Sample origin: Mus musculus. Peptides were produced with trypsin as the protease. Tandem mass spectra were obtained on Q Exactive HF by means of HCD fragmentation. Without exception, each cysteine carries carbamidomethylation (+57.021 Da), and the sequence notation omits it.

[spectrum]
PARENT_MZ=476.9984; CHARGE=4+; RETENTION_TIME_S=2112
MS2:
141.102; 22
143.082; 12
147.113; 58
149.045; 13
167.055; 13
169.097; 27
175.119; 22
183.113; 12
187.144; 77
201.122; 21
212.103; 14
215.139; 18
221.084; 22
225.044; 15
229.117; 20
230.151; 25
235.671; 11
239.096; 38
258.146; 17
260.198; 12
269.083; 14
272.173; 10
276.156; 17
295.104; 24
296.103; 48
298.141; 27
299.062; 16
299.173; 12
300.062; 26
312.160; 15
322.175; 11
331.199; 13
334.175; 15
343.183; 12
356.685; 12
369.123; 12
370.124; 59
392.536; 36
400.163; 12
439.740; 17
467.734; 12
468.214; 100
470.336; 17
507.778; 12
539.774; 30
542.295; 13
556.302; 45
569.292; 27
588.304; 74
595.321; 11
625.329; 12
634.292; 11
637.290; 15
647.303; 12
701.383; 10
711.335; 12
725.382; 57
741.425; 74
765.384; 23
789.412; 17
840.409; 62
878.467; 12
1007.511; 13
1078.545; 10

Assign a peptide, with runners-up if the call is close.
{"TKTPNTSPAELKDM[Oxidation]VEK": "secure, 99%"}

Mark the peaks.
588.304 → y(10)^2
147.113 → y(1)
556.302 → y(10)-CH4SO^2
392.536 → y(10)^3
539.774 → y(9)^2
298.141 → int. PAE
230.151 → b(2)
765.384 → y(6)
258.146 → y(2)-H2O
439.740 → y(7)^2
276.156 → y(2)
637.290 → y(5)
331.199 → b(3)
542.295 → b(5)
1007.511 → y(8)
625.329 → b(6)-H2O
878.467 → y(7)
507.778 → y(9)-CH4SO^2
356.685 → b(7)-H2O^2
322.175 → b(6)^2
701.383 → y(6)-CH4SO
1078.545 → y(9)

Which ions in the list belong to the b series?
b2, b3, b5 and b6.

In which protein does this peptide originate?
Vitamin D-binding protein (Gc, P21614), residues 428 to 444.

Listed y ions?
y1, y2, y5, y6, y7, y8, y9 and y10.